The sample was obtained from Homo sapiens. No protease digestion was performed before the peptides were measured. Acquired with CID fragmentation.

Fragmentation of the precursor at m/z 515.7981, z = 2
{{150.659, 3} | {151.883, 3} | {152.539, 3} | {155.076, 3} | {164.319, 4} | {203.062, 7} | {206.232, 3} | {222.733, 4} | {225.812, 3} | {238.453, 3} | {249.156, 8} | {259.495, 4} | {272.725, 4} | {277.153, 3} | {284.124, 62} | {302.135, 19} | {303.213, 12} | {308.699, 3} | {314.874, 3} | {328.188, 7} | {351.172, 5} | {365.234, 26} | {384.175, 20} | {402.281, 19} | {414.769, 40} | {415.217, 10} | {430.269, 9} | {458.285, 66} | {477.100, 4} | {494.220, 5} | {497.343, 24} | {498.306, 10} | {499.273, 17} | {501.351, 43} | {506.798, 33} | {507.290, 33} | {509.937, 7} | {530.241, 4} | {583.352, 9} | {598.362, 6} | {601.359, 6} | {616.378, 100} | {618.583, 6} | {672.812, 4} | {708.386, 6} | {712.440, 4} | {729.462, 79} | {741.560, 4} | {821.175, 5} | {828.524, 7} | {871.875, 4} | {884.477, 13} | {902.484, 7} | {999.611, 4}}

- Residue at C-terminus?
  K, lysine.

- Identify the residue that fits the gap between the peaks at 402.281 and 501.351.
  Observed difference: 99.070. Matching residue: valine (V). Residue mass: 99.068.

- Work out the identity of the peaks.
  303.213 -> y2 | 402.281 -> y3 | 501.351 -> y4 | 616.378 -> y5 | 308.699 -> y5^2 | 729.462 -> y6 | 365.234 -> y6^2 | 828.524 -> y7 | 414.769 -> y7^2 | 458.285 -> y8^2 | 302.135 -> b3 | 415.217 -> b4 | 530.241 -> b5 | 884.477 -> b8 | 598.362 -> y5-H2O | 712.440 -> y6-NH3 | 284.124 -> b3-H2O | 506.798 -> precursor-H2O^2 | 507.290 -> precursor-NH3^2 | 328.188 -> int VLD

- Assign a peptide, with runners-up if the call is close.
  DSVLDVVRK (confidence 99%)

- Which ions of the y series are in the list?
  y2, y3, y4, y5, y6, y7 and y8.